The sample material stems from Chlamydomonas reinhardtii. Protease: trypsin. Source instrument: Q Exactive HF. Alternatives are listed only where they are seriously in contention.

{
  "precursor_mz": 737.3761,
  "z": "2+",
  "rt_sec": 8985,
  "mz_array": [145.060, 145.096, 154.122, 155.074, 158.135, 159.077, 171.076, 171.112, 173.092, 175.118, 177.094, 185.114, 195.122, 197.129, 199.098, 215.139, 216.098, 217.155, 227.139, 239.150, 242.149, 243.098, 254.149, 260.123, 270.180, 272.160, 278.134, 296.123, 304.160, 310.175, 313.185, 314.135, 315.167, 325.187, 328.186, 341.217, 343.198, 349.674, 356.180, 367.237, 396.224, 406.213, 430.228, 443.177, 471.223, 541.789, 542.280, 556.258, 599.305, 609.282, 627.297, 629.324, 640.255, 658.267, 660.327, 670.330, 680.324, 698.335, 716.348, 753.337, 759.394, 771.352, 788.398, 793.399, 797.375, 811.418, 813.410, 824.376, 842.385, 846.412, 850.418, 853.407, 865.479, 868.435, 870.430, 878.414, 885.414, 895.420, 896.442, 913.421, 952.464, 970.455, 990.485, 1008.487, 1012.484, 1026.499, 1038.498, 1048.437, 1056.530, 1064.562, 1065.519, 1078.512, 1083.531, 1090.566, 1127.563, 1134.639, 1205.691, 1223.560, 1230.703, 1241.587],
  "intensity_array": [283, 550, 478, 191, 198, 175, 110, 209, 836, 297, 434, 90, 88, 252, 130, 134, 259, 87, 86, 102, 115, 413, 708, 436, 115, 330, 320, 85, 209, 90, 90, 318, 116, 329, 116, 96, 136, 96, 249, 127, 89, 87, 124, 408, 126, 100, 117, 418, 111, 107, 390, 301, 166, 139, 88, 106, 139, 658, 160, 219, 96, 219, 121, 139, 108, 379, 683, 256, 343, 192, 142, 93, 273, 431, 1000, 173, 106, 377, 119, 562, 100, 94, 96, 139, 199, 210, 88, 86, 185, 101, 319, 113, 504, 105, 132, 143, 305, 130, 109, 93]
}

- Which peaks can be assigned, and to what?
  y3 +TAS = 278.13, b2 +SG = 145.06, b3 +A = 216.10, b7 = 658.27, b8 +L = 771.35, b9 +A = 842.39, b10 +A = 913.42, b11 +L = 1026.50, b12 +G = 1083.53, y2-H2O = 159.08, y3-H2O = 260.12, y5-H2O = 430.23, b7-H2O = 640.26, b8-H2O = 753.34, b9-H2O = 824.38, b10-H2O = 895.42, b11-H2O = 1008.49, b12-H2O = 1065.52, ALG internal = 242.15, GIT-H2O internal = 254.15, GIT internal = 272.16, PTD-H2O internal = 296.12, AALG internal = 313.19, PTD internal = 314.14, GITA internal = 343.20, PTDE internal = 443.18, PTDEL internal = 556.26, PTDELA internal = 627.30

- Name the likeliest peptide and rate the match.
  SGAPTDELAALGITAS (99%)

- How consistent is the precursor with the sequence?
  Against the calculated m/z of 737.3752, the error is +1.2 ppm.

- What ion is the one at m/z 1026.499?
  m/z 1026.499 is identified as b11, representing the first 11 residues (SGAPTDELAAL), charge 1+.

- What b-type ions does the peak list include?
  b2, b3, b7, b8, b9, b10, b11 and b12.